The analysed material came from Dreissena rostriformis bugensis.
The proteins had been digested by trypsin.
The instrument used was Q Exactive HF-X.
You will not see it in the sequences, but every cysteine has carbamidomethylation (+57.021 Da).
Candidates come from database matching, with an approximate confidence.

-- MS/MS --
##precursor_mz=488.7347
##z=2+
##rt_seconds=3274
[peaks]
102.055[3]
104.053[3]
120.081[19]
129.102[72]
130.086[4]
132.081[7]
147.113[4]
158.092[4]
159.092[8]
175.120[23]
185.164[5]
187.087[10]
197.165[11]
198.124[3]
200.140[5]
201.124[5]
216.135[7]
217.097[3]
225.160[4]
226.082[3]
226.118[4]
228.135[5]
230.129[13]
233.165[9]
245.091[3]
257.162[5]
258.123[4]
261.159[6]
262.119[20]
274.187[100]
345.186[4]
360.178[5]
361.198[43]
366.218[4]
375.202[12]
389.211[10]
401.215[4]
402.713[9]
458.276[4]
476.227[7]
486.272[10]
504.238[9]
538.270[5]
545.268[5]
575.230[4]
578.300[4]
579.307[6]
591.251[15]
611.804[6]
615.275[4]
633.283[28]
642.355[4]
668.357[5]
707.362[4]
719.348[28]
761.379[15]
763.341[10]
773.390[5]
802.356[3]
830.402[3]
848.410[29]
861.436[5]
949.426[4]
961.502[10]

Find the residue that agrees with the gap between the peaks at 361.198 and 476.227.
A residue mass of 115.027, that of aspartate (D), matches the observed gap of 115.029.

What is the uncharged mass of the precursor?
Mass (neutral) 975.455 Da, computed as (m/z − 1.00728) × 2.

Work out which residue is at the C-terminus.
R = arginine.

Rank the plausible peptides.
AWKDDWR, probability 99%

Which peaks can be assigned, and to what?
158.092 y1-NH3 | 159.092 W immonium | 175.120 y1 | 230.129 a2 | 258.123 b2 | 360.178 y5 2+ | 361.198 y2 | 476.227 y3 | 591.251 y4 | 719.348 y5 | 802.356 b6
Probably mixed in: KLFNLSKEDDVR (3+, m/z 488.60): 274.187 y2 | 504.238 y4 | 633.283 y5 | 761.379 y6 | 848.410 y7 | 961.502 y8